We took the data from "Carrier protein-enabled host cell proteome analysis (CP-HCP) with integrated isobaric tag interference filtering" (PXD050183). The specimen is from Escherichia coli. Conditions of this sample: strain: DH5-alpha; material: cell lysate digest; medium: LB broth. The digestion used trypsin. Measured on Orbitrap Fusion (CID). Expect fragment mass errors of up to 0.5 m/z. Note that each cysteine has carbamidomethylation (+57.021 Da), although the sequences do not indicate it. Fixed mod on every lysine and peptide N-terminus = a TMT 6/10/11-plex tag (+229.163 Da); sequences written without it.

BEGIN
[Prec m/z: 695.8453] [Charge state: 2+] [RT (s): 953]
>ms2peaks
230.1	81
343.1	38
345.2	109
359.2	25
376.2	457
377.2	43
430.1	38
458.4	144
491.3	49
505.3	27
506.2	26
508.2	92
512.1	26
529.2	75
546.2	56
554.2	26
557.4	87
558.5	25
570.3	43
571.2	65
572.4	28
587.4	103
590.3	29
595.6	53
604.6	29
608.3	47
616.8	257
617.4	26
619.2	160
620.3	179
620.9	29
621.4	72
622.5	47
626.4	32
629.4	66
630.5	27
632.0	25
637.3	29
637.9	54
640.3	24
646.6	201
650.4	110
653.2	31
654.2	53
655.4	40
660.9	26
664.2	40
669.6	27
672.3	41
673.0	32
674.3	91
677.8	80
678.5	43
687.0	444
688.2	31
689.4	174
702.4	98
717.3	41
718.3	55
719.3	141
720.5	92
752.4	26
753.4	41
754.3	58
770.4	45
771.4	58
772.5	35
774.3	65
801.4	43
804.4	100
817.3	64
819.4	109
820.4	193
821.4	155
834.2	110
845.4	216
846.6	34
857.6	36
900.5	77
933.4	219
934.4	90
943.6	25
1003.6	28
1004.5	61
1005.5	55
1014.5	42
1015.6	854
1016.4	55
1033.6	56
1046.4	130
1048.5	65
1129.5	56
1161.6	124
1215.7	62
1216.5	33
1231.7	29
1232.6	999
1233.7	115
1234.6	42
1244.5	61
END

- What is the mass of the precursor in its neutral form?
  By the relation M = (m/z − 1.00728) × 2, M is 1389.676 Da.

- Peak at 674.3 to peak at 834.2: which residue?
  Gap 159.9: cysteine (C) with carbamidomethylation, residue mass 160.0.

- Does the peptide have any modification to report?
  No modifications to list.

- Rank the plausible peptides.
  DIVCGAPNCR (almost certain)

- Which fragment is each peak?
  b_1 345.2, b_2 458.4, y_4 546.2, b_3 557.4, b_3 13C 558.5, y_6 674.3, prec-H2O++ 687.0, a_4 689.4, b_4 717.3, b_5 774.3, y_7-NH3 817.3, y_7 834.2, b_6 845.4, b_6 13C 846.6, y_8 933.4, y_8 13C 934.4, y_9 1046.4, b_9 1216.5

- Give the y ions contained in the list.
  y4, y6, y7, y8 and y9.

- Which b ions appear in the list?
  b1, b2, b3, b4, b5, b6 and b9.

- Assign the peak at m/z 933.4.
  Peak at m/z 933.4, assigned y_8: the last 8 residues (VCGAPNCR), charge 1+.

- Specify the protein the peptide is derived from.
  Phenylalanine--tRNA ligase beta subunit (pheT, Q8XE32), residues 76 to 85.